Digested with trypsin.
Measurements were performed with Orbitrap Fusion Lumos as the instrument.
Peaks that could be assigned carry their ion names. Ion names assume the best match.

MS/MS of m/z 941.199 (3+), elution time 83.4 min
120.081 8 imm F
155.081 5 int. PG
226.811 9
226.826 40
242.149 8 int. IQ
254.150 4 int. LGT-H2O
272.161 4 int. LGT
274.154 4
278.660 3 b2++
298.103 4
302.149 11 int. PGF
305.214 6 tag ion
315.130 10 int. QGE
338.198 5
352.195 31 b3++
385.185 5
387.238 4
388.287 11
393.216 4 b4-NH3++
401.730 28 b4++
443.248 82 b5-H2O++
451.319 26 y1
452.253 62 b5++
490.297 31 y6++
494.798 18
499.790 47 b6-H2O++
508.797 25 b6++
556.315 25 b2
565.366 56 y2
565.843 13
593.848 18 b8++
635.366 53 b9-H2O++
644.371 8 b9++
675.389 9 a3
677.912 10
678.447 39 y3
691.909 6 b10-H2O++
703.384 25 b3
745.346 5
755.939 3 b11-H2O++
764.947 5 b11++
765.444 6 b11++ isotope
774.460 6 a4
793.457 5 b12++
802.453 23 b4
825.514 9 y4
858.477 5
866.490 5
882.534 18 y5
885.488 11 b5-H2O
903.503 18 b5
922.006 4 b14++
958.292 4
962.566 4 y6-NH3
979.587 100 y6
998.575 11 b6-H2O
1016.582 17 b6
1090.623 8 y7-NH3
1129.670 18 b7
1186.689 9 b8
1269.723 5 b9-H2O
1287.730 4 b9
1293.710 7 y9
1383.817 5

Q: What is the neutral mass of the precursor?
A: Mass (neutral) 2820.575 Da, computed as (m/z − 1.00728) × 3.

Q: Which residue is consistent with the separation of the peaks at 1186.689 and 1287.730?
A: Peak-to-peak difference 101.041; matches threonine (T), residue mass 101.048.

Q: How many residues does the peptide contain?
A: It contains 20 residues.

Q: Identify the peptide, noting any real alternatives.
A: (tmtpro)-NHFVTILGTIQGEQPGFINK(tmtpro), probability 99%

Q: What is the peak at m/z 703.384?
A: At m/z 703.384 the ion is b3, which denotes the first 3 residues (NHF), charge 1+.

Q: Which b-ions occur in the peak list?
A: b2, b3, b4, b5, b6, b7, b8, b9, b11, b12 and b14.

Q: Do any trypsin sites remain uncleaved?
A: No.

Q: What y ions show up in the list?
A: y1, y2, y3, y4, y5, y6 and y9.